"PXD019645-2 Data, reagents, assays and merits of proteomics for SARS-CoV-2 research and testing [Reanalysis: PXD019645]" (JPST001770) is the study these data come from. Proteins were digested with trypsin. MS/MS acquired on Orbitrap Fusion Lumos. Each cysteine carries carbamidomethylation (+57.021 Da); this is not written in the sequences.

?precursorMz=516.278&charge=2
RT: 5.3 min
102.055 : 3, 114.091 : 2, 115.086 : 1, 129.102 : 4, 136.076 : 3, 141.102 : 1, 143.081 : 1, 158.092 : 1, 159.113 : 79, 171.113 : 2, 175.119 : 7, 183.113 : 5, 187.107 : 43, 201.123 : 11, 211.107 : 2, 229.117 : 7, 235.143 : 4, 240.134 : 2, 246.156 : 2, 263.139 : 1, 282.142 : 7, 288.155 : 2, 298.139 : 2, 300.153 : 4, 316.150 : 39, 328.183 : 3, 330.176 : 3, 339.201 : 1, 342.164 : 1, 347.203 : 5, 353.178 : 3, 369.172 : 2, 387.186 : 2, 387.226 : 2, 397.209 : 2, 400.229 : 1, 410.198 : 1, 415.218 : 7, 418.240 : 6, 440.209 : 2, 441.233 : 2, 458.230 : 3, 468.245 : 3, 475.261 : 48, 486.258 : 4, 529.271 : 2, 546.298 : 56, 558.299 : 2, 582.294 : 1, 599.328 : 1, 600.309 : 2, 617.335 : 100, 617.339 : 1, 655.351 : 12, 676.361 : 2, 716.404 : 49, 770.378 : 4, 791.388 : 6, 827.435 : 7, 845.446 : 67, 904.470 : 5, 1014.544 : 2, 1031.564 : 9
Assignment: SVEVAAGATAR
Reliability: 0.99
Other candidates: none
Formula: C42H74N14O16
Bonds covered: 9 of 10
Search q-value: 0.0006
Fragment annotation: imm(E) at 102.055; internal AA-CO at 115.086; internal AA at 143.081; y1-NH3+ at 158.092; a2+ at 159.113; internal VA at 171.113; y1+ at 175.119; b2+ at 187.107; internal VE-CO at 201.123; internal VE-H2O at 211.107; internal VE at 229.117; y2+ at 246.156; internal EVA-H2O at 282.142; a3+ at 288.155; b3-H2O+ at 298.139; internal EVA at 300.153; b3+ at 316.150; y3-NH3+ at 330.176; y3+ at 347.203; a4+ at 387.226; b4-H2O+ at 397.209; y4-H2O+ at 400.229; b4+ at 415.218; y4+ at 418.240; y5-NH3+ at 458.230; b5-H2O+ at 468.245; y5+ at 475.261; b5+ at 486.258; y6-NH3+ at 529.271; y6+ at 546.298; y7-H2O+ at 599.328; y7-NH3+ at 600.309; y7+ at 617.335; y8+ at 716.404; y9-H2O+ at 827.435; y9+ at 845.446